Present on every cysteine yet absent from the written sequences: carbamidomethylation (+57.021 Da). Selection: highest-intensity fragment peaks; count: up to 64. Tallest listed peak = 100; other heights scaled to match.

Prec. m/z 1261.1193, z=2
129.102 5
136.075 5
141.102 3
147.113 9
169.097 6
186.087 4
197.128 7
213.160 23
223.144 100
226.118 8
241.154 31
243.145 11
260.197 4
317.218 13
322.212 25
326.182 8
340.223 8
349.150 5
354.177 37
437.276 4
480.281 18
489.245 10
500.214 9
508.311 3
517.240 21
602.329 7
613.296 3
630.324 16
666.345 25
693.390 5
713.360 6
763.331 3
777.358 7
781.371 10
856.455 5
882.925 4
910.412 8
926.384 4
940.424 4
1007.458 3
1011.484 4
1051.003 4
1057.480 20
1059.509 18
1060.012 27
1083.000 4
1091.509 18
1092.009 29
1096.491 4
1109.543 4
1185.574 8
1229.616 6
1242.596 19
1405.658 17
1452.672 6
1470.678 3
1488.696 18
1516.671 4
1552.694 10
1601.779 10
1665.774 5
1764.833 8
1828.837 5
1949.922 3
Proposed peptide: [+26.0157]-ITVPAGQYIM[+15.9949]YGKFEDGEYGIK, probability 85%; alternatively something unlisted, probability 15%
Calculated monoisotopic mass: 2520.2247 Da
Precursor error: -0.2 ppm
Matched intensity: 85%
Bond coverage: 18 of 21
Residues the ladder does not order: I1-T2, G6-Q7, G17-E18
Explained peaks: y1 at 147.113, y2 at 260.197, y3 at 317.218, y4 at 480.281, y6 at 666.345, y7 at 781.371, y8 at 910.412, y9 at 1057.480, y10 at 1185.574, y11 at 1242.596, y12 at 1405.658, y13 at 1552.694, y14 at 1665.774, y15 at 1828.837, y17++ at 1007.458, y19++ at 1091.509, b2 at 241.154, b3 at 340.223, b4 at 437.276, b5 at 508.311, b7 at 693.390, b8 at 856.455, y1-H2O at 129.102, y13-CH4SO at 1488.696, y14-CH4SO at 1601.779, y15-CH4SO at 1764.833, y17-CH4SO at 1949.922, y19-CH4SO++ at 1059.509, y19-NH3++ at 1083.000, b2-H2O at 223.144, b3-H2O at 322.212, a2 at 213.160, internal PA-CO at 141.102, internal PA at 169.097, internal GQ at 186.087, internal VP at 197.128, internal PAG at 226.118, internal GQY at 349.150, internal PAGQ at 354.177, internal PAGQY at 517.240, internal PAGQYI at 630.324, imm Y at 136.075, y19-CH4SO++ iso1 at 1060.012, y19++ iso1 at 1092.009

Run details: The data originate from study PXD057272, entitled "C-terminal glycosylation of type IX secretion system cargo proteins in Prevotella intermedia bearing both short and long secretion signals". The sample is from Prevotella intermedia ATCC 25611 = DSM 20706. Experimental condition: strain: ATCC 25611; medium: brain-heart infusion and tryptic soy broth with hemin, vitamin K and cysteine; time: 24 h growth. Proteolysis: trypsin. The instrument used was Orbitrap Fusion Lumos.